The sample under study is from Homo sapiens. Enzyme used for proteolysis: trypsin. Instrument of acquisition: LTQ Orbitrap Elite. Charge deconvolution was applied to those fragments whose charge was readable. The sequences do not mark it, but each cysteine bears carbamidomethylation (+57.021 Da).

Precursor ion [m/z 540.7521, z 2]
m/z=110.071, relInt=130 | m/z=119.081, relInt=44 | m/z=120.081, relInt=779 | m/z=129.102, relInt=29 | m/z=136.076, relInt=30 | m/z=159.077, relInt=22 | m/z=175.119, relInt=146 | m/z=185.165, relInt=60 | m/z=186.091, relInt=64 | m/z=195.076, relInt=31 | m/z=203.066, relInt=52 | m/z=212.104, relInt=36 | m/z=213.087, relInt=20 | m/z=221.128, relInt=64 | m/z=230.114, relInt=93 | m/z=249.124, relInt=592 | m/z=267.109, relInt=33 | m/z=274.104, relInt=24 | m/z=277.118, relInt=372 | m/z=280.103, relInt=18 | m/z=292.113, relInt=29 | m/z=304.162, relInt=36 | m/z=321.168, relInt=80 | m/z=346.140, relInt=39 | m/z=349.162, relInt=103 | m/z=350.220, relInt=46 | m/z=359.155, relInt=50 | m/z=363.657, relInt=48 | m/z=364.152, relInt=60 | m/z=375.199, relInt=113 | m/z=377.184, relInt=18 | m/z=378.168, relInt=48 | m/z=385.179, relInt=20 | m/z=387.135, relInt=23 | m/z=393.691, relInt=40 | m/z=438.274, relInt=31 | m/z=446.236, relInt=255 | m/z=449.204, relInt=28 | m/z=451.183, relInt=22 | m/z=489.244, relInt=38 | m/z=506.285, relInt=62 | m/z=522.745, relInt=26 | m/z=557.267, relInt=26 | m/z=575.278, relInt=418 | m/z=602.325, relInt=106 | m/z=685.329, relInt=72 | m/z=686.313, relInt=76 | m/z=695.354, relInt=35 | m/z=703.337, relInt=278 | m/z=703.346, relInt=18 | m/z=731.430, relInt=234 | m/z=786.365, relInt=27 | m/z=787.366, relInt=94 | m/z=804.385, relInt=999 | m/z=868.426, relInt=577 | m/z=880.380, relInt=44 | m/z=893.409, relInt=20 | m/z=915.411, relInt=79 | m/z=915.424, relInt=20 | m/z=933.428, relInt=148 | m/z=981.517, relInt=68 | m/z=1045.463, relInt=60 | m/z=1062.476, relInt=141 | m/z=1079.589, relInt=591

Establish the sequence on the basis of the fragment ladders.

Precursor m/z = 540.7521, charge = 2+, neutral mass = 1079.490 Da.

Reading from the C-terminal end, the y series starts at water plus a proton (19.018):
y1 175.119: +156.101 = R
y2 304.162: +129.043 = E
y3 375.199: +71.037 = A
y4 446.236: +71.037 = A
y5 575.278: +129.042 = E
y6 703.337: +128.059 = Q
y7 804.385: +101.048 = T
y8 933.428: +129.043 = E
Interval from the last y ion to the full peptide (MH+): 147.07 = F

b ions: N-terminus first, starting mass one proton (1.007):
b2 277.118: +276.111 = possibly E + F
b3 378.168: +101.050 = T

The sequence assigned to this spectrum is FETQEAAER, and its computed mass is 1079.488 Da.

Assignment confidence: 99%
Identified fragments: 120.081 -> immonium F; 175.119 -> y1+; 212.104 -> internal TQ-H2O; 230.114 -> internal TQ; 249.124 -> a2+; 277.118 -> b2+; 304.162 -> y2+; 359.155 -> internal ETQ; 375.199 -> y3+; 378.168 -> b3+; 393.691 -> y7-H2O++; 446.236 -> y4+; 557.267 -> y5-H2O+; 575.278 -> y5+; 685.329 -> y6-H2O+; 686.313 -> y6-NH3+; 703.337 -> y6+; 787.366 -> y7-NH3+; 804.385 -> y7+; 915.411 -> y8-H2O+; 933.428 -> y8+